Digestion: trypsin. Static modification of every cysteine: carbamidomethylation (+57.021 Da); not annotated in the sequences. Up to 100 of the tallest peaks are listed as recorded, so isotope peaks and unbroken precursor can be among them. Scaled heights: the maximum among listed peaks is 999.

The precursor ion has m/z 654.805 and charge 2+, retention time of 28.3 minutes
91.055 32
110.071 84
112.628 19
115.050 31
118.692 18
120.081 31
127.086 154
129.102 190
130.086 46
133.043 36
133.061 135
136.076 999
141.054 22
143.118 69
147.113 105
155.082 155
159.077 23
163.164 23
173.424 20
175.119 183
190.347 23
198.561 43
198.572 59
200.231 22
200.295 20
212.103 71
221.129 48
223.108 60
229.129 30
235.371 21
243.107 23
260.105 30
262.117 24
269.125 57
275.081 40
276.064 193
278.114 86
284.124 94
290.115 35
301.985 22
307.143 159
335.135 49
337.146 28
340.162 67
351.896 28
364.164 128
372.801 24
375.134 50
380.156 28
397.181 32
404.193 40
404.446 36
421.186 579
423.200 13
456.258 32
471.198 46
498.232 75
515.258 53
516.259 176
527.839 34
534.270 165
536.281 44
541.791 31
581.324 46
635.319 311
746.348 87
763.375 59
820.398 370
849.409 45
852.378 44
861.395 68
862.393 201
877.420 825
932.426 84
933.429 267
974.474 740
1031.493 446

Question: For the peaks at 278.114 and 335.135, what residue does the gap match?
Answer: Gap 57.021: glycine (G), residue mass 57.021.

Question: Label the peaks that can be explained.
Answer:
115.050,b2
127.086,int(GP-CO)
129.102,y1-H2O
130.086,y1-NH3
133.043,immonium C(cam)
136.076,immonium Y
147.113,y1
155.082,int(GP)
212.103,int(GPG)
243.107,int(GGQ)
260.105,b3-H2O
269.125,int(GPGG)
275.081,int(GGC)
278.114,b3
290.115,y2-NH3
307.143,y2
335.135,b4
340.162,int(PGGQ)
364.164,y3
421.186,y4
471.198,b6-H2O
534.270,y5
635.319,y6
746.348,y7-NH3
763.375,y7
820.398,y8
877.420,y9
974.474,y10
1031.493,y11

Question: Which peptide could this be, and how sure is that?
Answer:
#1 GGYGPGGQTIGGCK (firm, 99%)

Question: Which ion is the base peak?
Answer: For m/z 136.076, the assignment is immonium Y: the immonium ion of tyrosine.

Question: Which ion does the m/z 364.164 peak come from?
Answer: m/z 364.164 is due to y3, that is, the last 3 residues (GCK), charge 1+.

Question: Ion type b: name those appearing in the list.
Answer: b2, b3 and b4.